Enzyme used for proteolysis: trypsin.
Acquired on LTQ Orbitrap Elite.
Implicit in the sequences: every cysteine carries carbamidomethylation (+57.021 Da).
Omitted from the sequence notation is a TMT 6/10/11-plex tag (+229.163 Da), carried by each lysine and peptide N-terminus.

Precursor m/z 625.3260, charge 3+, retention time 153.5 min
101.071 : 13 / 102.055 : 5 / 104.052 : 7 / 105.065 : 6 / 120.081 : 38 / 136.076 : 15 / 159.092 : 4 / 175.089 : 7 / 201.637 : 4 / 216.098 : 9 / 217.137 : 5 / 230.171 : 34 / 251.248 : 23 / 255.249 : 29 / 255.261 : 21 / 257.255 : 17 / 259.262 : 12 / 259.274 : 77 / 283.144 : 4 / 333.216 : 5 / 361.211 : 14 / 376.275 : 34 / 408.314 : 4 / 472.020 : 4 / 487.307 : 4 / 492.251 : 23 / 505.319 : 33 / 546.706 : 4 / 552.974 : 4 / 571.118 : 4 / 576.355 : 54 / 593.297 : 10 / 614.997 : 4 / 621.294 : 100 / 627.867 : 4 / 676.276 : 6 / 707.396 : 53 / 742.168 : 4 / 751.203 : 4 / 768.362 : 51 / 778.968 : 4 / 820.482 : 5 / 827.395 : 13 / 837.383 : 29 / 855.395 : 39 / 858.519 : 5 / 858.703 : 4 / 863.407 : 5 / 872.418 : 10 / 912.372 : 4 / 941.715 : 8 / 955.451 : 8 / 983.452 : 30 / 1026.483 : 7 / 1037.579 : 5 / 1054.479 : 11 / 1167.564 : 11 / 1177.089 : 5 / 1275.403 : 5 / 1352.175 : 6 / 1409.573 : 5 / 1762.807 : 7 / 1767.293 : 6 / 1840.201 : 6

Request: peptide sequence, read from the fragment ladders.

At charge 3+, a precursor m/z of 625.3260 gives a neutral mass of 1872.956 Da.

For the y series, read from the C-terminus and start from water plus a proton (19.018):
y1 376.275: +357.257 = K(+229.16)
y2 505.319: +129.044 = E
y3 576.355: +71.036 = A
y4 707.396: +131.041 = M
y5 820.482: +113.086 = L/I
Whole peptide (MH+) minus the last y ion: 1053.48 = a stretch that the mass alone does not identify

Beginning at a proton (1.007), read the b ions from the N-terminus:
b1 361.211: +360.204 = M with the terminal +229.16
b2 492.251: +131.040 = M
b3 621.294: +129.043 = E
b4 768.362: +147.068 = F
b5 855.395: +87.033 = S
b6 983.452: +128.057 = Q
b8 1167.564: +184.112 = a gap that could be A + L/I

Between the cleavages of b 983.452 and y 820.482, by the precursor mass: 71.04 = A

Peptide match MMEFSQAIMAEK; calc. mass 1872.955 Da. Note that the steps do not separate L from I.

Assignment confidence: 99%
Assigned peaks: {"101.071": "immonium Q", "102.055": "immonium E", "104.052": "immonium M", "120.081": "immonium F", "216.098": "SQ internal", "230.171": "cleaved tag", "333.216": "a1", "361.211": "b1", "376.275": "y1", "487.307": "y2-H2O", "492.251": "b2", "505.319": "y2", "576.355": "y3", "593.297": "a3", "621.294": "b3", "707.396": "y4", "768.362": "b4", "820.482": "y5", "827.395": "a5", "837.383": "b5-H2O", "855.395": "b5", "983.452": "b6", "1167.564": "b8"}